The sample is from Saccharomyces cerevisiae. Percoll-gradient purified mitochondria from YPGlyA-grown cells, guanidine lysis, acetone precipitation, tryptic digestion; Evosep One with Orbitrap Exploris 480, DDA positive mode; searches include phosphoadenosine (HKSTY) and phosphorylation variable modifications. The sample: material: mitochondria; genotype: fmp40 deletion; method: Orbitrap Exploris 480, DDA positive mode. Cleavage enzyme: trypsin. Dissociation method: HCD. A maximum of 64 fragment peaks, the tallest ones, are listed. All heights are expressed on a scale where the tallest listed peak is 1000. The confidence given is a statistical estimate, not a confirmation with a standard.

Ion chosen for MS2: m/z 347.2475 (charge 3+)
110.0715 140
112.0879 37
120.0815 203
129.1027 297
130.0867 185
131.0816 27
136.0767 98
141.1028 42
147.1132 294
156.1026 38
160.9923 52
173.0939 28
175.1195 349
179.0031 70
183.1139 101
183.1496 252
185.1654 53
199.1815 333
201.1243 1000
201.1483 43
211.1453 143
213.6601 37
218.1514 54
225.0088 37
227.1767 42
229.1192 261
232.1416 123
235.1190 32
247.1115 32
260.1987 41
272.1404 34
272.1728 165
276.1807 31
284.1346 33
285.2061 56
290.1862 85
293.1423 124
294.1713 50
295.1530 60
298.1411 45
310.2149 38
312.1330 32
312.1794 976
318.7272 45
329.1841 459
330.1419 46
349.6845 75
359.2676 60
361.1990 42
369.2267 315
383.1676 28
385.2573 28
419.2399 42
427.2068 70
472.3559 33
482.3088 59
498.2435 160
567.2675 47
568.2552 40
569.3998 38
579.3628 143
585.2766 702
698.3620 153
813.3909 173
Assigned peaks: 129.1027 -> y(1)-H2O, 130.0867 -> y(1)-NH3, 147.1132 -> y(1), 260.1987 -> y(2), 276.1807 -> b(5)-NH3++, 285.2061 -> y(5)++, 359.2676 -> y(3), 472.3559 -> y(4), 569.3998 -> y(5)
Match: KTKLPIVIK (90%)
Modified residues: none
Molecular formula: C50H94N12O11
Calculated mass: 1038.7165 Da
Intensity explained: 12%
Cleavages seen: 5 of 8
Source protein: L-lactate dehydrogenase (cytochrome) (CYB2, P00175)
Order not shown by the fragments: K1-L4
Looks chimeric with: IIDLSADHR, charge 3, m/z 347.19; its peaks: 175.1195 -> y(1), 227.1767 -> b(2), 312.1794 -> y(2), 427.2068 -> y(3), 498.2435 -> y(4), 585.2766 -> y(5), 698.3620 -> y(6), 813.3909 -> y(7)